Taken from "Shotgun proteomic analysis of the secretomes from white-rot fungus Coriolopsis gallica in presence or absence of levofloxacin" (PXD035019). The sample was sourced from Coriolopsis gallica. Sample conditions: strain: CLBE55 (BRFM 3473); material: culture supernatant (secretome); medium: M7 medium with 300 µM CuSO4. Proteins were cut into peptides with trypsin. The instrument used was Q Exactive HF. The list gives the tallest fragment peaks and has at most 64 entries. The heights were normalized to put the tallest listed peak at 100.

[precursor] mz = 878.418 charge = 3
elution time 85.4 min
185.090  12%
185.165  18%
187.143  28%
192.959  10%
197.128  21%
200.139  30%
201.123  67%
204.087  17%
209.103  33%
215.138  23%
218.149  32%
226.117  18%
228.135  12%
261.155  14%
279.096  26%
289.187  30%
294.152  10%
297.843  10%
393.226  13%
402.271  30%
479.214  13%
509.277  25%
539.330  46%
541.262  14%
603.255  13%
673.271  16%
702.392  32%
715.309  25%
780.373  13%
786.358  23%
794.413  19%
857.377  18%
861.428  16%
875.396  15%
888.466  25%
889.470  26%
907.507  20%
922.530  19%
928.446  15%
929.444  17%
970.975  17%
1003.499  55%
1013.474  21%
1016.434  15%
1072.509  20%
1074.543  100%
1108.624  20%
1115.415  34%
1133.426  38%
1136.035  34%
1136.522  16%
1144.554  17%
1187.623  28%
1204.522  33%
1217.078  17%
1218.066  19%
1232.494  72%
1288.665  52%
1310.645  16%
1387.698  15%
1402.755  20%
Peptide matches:
1) SLYDVDDDSTVITLADWYHLAAK, carrying a sodium ion in place of a proton (+21.982 Da) at an undetermined site	0.90
Measured neutral mass: 2632.232 Da
Annotation: y2 +AK 218.149; y3 +A 289.187; y4 +L 402.271; y5 +H 539.330; y6 +Y 702.392; y7 +W 888.466; y8 +D 1003.499; y9 +A 1074.543; y10 +L 1187.623; y11 +T 1288.665; y17 2+ 970.975; b2 +SL 201.123; b4 +YD 479.214; b10 1133.426; b11 +V 1232.494; y2-H2O 200.139; b10-H2O 1115.415; internal-IT-CO 187.143; internal-IT-H2O 197.128; internal-IT 215.138; internal-YD 279.096; internal-HLAA 393.226; y7 13C 889.470